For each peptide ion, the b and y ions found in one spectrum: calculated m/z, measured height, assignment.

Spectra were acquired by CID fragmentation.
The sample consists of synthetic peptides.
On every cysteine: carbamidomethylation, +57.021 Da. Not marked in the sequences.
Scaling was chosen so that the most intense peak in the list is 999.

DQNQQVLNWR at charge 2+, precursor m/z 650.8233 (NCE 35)
475.241 Th, 999 = y_3
588.325 Th, 954 = y_4
361.198 Th, 616 = y_2
713.321 Th, 487 = b_6
826.405 Th, 481 = b_7
687.394 Th, 470 = y_5
815.452 Th, 422 = y_6
1057.554 Th, 327 = y_8
940.448 Th, 300 = b_8
529.281 Th, 247 = y_8²⁺
614.253 Th, 232 = b_5
943.511 Th, 192 = y_7
486.194 Th, 176 = b_4
244.093 Th, 153 = b_2
1126.528 Th, 146 = b_9
593.310 Th, 48 = y_9²⁺
358.136 Th, 44 = b_3
344.200 Th, 16 = y_5²⁺
472.259 Th, 11 = y_7²⁺
408.230 Th, 4 = y_6²⁺

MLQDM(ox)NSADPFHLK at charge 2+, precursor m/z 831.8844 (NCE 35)
641.377 Th, 999 = y_5
1022.392 Th, 414 = b_9
756.404 Th, 128 = y_6
709.822 Th, 128 = y_12²⁺
1175.551 Th, 119 = y_10
1290.578 Th, 108 = y_11
914.473 Th, 101 = y_8
1028.516 Th, 96 = y_9
397.256 Th, 67 = y_3
766.364 Th, 66 = y_13²⁺
1403.572 Th, 65 = b_12
488.217 Th, 56 = b_4
749.296 Th, 44 = b_6
1266.513 Th, 36 = b_11
1516.656 Th, 35 = b_13
635.253 Th, 33 = b_5
907.365 Th, 30 = b_8
645.793 Th, 28 = y_11²⁺
588.279 Th, 28 = y_10²⁺
373.190 Th, 28 = b_3
260.197 Th, 24 = y_2
544.324 Th, 19 = y_4
1418.637 Th, 18 = y_12
245.132 Th, 8 = b_2
836.328 Th, 6 = b_7
1119.445 Th, 5 = b_10
414.224 Th, 2 = y_7²⁺
827.441 Th, 1 = y_7
1531.721 Th, 1 = y_13

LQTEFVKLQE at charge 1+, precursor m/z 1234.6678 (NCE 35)
959.556 Th, 999 = b_8
1087.615 Th, 742 = b_9
718.377 Th, 196 = b_6
517.298 Th, 195 = y_4
846.472 Th, 132 = b_7
616.366 Th, 98 = y_5
993.525 Th, 90 = y_8
763.435 Th, 87 = y_6
619.309 Th, 30 = b_5
892.477 Th, 27 = y_7
389.203 Th, 9 = y_3
472.240 Th, 8 = b_4
1121.584 Th, 5 = y_9
343.198 Th, 1 = b_3

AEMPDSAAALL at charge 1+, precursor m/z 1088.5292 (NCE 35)
957.435 Th, 999 = b_10
844.351 Th, 379 = b_9
757.409 Th, 228 = y_8
773.313 Th, 125 = b_8
888.450 Th, 88 = y_9
702.276 Th, 57 = b_7
545.329 Th, 21 = y_6
631.239 Th, 17 = b_6
332.127 Th, 4 = b_3
544.207 Th, 4 = b_5
458.297 Th, 2 = y_5
429.180 Th, 2 = b_4
1017.492 Th, 2 = y_10
387.260 Th, 2 = y_4
316.223 Th, 2 = y_3
660.356 Th, 1 = y_7

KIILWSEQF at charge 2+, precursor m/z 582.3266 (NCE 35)
654.434 Th, 999 = b_5
510.219 Th, 580 = y_4
468.354 Th, 226 = b_4
998.567 Th, 198 = b_8
696.299 Th, 176 = y_5
809.383 Th, 164 = y_6
355.270 Th, 132 = b_3
294.145 Th, 131 = y_2
870.508 Th, 88 = b_7
499.787 Th, 83 = b_8²⁺
741.466 Th, 42 = b_6
922.467 Th, 23 = y_7
166.086 Th, 20 = y_1
423.187 Th, 18 = y_3
242.186 Th, 11 = b_2
435.758 Th, 8 = b_7²⁺
371.237 Th, 2 = b_6²⁺
1035.551 Th, 1 = y_8

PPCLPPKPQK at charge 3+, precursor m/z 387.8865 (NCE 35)
532.800 Th, 999 = y_9²⁺
468.228 Th, 637 = b_4
372.224 Th, 598 = y_3
500.319 Th, 266 = y_4
597.372 Th, 207 = y_5
508.273 Th, 177 = b_9²⁺
694.425 Th, 145 = y_6
565.280 Th, 145 = b_5
147.113 Th, 112 = y_1
347.716 Th, 83 = y_6²⁺
484.273 Th, 71 = y_8²⁺
195.113 Th, 50 = b_2
790.428 Th, 36 = b_7
404.258 Th, 33 = y_7²⁺
807.509 Th, 33 = y_7
662.333 Th, 31 = b_6
275.171 Th, 25 = y_2
395.718 Th, 11 = b_7²⁺
299.190 Th, 9 = y_5²⁺
138.089 Th, 3 = y_2²⁺

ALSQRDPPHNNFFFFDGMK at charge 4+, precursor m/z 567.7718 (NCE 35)
689.337 Th, 999 = b_12²⁺
744.339 Th, 597 = y_6
558.781 Th, 547 = b_10²⁺
762.871 Th, 531 = b_13²⁺
695.320 Th, 373 = y_17³⁺
556.320 Th, 367 = b_5
597.270 Th, 304 = y_5
615.802 Th, 251 = b_11²⁺
750.840 Th, 217 = y_12²⁺
372.673 Th, 202 = y_6²⁺
372.856 Th, 202 = b_10³⁺
508.916 Th, 199 = b_13³⁺
671.347 Th, 169 = b_6
836.405 Th, 154 = b_14²⁺
891.407 Th, 150 = y_7
533.247 Th, 143 = y_13³⁺
459.893 Th, 134 = b_12³⁺
519.741 Th, 106 = y_8²⁺
446.207 Th, 102 = y_7²⁺
500.896 Th, 94 = y_12³⁺
606.962 Th, 87 = b_15³⁺
468.545 Th, 84 = y_11³⁺
501.759 Th, 80 = b_9²⁺
702.314 Th, 61 = y_11²⁺
664.311 Th, 61 = b_17³⁺
666.309 Th, 56 = y_16³⁺
185.128 Th, 49 = b_2
799.366 Th, 43 = y_13²⁺
410.871 Th, 41 = b_11³⁺
623.623 Th, 39 = y_15³⁺
335.175 Th, 37 = y_3
272.160 Th, 35 = b_3
768.400 Th, 34 = b_7
400.219 Th, 33 = b_4
299.139 Th, 30 = y_5²⁺
433.230 Th, 25 = b_8²⁺
856.880 Th, 23 = y_14²⁺
225.604 Th, 22 = y_4²⁺
645.304 Th, 22 = b_16³⁺
336.177 Th, 19 = b_6²⁺
909.939 Th, 16 = b_15²⁺
278.153 Th, 13 = y_2
1038.475 Th, 11 = y_8
998.960 Th, 10 = y_16²⁺
576.763 Th, 8 = y_9²⁺
865.453 Th, 7 = b_8
1230.597 Th, 6 = b_11
1002.512 Th, 5 = b_9
1099.018 Th, 4 = y_18²⁺
967.453 Th, 2 = b_16²⁺
995.963 Th, 1 = b_17²⁺
1042.476 Th, 1 = y_17²⁺
1116.554 Th, 1 = b_10
1061.484 Th, 1 = b_18²⁺

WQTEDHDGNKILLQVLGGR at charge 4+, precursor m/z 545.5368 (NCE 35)
622.334 Th, 999 = y_17³⁺
402.246 Th, 434 = y_4
289.162 Th, 384 = y_3
501.314 Th, 312 = y_5
665.020 Th, 246 = y_18³⁺
315.145 Th, 157 = b_2
315.190 Th, 157 = y_6²⁺
889.447 Th, 149 = b_15²⁺
691.909 Th, 124 = y_13²⁺
507.295 Th, 107 = y_14³⁺
839.913 Th, 103 = b_14²⁺
630.995 Th, 102 = b_16³⁺
517.591 Th, 102 = b_13³⁺
629.373 Th, 99 = y_6
775.884 Th, 76 = b_13²⁺
588.651 Th, 73 = y_16³⁺
560.278 Th, 68 = b_14³⁺
593.300 Th, 64 = b_15³⁺
719.341 Th, 58 = b_12²⁺
634.396 Th, 55 = y_12²⁺
855.541 Th, 46 = y_8
399.164 Th, 46 = b_6²⁺
201.627 Th, 45 = y_4²⁺
742.457 Th, 42 = y_7
175.119 Th, 35 = y_1
669.009 Th, 32 = b_18³⁺
251.161 Th, 32 = y_5²⁺
371.732 Th, 27 = y_7²⁺
662.799 Th, 27 = b_11²⁺
479.897 Th, 25 = b_12³⁺
416.193 Th, 24 = b_3
232.140 Th, 22 = y_2
442.202 Th, 21 = b_11³⁺
484.816 Th, 19 = y_9²⁺
485.188 Th, 19 = b_8²⁺
606.257 Th, 19 = b_10²⁺
456.678 Th, 18 = b_7²⁺
548.864 Th, 16 = y_10²⁺
650.002 Th, 16 = b_17³⁺
817.952 Th, 14 = y_15²⁺
404.259 Th, 13 = y_11³⁺
404.507 Th, 13 = b_10³⁺
968.625 Th, 9 = y_9
366.245 Th, 6 = y_10³⁺
1083.413 Th, 5 = b_9
428.274 Th, 5 = y_8²⁺
945.989 Th, 4 = b_16²⁺
969.370 Th, 4 = b_8
912.348 Th, 3 = b_7
974.500 Th, 2 = b_17²⁺
545.235 Th, 1 = b_4

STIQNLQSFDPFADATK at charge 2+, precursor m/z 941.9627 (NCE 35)
1098.510 Th, 999 = y_10
749.383 Th, 994 = y_7
864.410 Th, 833 = y_8
1226.569 Th, 551 = y_11
1134.543 Th, 413 = b_10
1011.478 Th, 359 = y_9
791.381 Th, 314 = y_14²⁺
1339.653 Th, 289 = y_12
657.357 Th, 269 = b_6
785.415 Th, 225 = b_7
1453.696 Th, 221 = y_13
1019.516 Th, 193 = b_9
434.225 Th, 147 = y_4
505.262 Th, 114 = y_5
847.923 Th, 111 = y_15²⁺
1564.728 Th, 104 = b_14
872.447 Th, 101 = b_8
1449.701 Th, 99 = b_13
430.230 Th, 63 = b_4
544.273 Th, 63 = b_5
1635.765 Th, 59 = b_15
1736.813 Th, 57 = b_16
319.198 Th, 55 = y_3
1378.664 Th, 53 = b_12
898.447 Th, 38 = y_16²⁺
506.243 Th, 35 = y_9²⁺
727.352 Th, 31 = y_13²⁺
652.330 Th, 30 = y_6
1581.754 Th, 15 = y_14
302.171 Th, 8 = b_3
1231.595 Th, 8 = b_11
670.330 Th, 7 = y_12²⁺
1694.838 Th, 2 = y_15

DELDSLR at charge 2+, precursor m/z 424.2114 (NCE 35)
603.346 Th, 999 = y_5
245.077 Th, 651 = b_2
490.262 Th, 528 = y_4
358.161 Th, 198 = b_3
375.235 Th, 134 = y_3
288.203 Th, 128 = y_2
473.188 Th, 77 = b_4
175.119 Th, 38 = y_1
302.177 Th, 30 = y_5²⁺
366.698 Th, 30 = y_6²⁺
673.304 Th, 11 = b_6
560.220 Th, 10 = b_5
732.389 Th, 3 = y_6